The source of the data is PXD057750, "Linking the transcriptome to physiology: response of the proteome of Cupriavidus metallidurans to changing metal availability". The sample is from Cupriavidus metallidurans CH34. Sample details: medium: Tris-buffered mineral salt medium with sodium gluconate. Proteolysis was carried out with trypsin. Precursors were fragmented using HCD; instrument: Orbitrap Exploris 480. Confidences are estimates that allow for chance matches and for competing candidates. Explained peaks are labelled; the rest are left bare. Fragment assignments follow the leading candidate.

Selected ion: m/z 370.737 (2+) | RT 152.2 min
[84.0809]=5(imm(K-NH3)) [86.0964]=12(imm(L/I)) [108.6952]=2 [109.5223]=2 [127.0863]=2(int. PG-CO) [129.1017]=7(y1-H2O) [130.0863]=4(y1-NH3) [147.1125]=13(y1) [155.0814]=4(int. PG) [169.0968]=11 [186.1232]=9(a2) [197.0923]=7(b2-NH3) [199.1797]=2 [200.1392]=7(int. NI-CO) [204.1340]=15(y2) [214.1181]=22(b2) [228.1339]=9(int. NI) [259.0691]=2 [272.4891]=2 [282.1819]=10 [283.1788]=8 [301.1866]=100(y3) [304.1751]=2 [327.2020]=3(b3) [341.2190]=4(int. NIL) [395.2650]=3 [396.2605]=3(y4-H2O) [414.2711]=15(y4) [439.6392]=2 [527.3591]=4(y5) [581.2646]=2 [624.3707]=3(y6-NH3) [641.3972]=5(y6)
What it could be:
- VNILPGK | almost certain
Modified residues: none; Formula: C34H61N9O9; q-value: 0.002; Termini: one end was not made by the enzyme